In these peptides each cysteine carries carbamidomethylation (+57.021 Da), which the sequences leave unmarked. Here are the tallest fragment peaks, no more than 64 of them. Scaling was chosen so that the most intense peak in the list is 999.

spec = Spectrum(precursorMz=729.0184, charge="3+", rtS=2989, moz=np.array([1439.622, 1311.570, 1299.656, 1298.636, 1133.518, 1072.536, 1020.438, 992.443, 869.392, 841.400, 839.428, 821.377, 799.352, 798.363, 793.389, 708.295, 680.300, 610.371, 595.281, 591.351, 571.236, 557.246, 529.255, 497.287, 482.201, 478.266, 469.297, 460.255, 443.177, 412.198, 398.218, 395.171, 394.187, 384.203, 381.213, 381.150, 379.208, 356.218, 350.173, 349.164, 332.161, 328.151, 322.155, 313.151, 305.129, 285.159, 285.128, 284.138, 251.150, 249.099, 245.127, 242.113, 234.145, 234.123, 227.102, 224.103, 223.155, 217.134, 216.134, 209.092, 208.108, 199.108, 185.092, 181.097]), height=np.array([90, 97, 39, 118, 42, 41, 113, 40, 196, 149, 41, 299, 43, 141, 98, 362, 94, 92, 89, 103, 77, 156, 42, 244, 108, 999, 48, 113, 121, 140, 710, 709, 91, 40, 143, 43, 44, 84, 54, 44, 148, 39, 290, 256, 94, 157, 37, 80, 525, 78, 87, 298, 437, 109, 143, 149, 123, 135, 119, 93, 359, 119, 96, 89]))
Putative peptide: QPWYPSGAPETDQHIPFSK
Confidence: fairly confident, 90%
Calculated mass: 2184.0276 Da
Precursor error: +2.6 ppm
Matched intensity: 69%
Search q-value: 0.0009
Protein: C2 domain-containing protein (LMXM_14_1440, E9APZ2)
Fragment matches:
234.145 y2
381.213 y3
478.266 y4
591.351 y5
1072.536 y9
1298.636 y11
412.198 b3
216.134 y2-H2O
460.255 y4-H2O
208.108 b2-H2O
209.092 b2-NH3
394.187 b3-H2O
395.171 b3-NH3
557.246 b4-H2O
798.363 b7-H2O
869.392 b8-H2O
1311.570 b12-H2O
1439.622 b13-H2O
384.203 a3
185.092 int. PS
199.108 int. PE-CO
217.134 int. PF-CO
223.155 int. HI-CO
224.103 int. PSG-H2O
227.102 int. PE
242.113 int. PSG
245.127 int. PF
251.150 int. HI
284.138 int. PW
313.151 int. PSGA
328.151 int. PET
332.161 int. PFS
379.208 int. QHI
381.150 int. DQH
443.177 int. PETD
482.201 int. TDQH
571.236 int. PETDQ
708.295 int. PETDQH

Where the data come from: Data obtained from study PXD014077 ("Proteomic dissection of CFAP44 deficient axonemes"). The sample derives from Leishmania mexicana MHOM/GT/2001/U1103. Experimental condition: strain: MHOM/GT/2001/U1103 Cas9 T7; material: flagellar skeletons (axonemes) of promastigotes; genotype: parental (Cas9 T7); extract: detergent- and salt-insoluble flagellar skeleton fraction. enzyme=trypsin. Fragmentation was carried out by HCD, with Q Exactive as the instrument.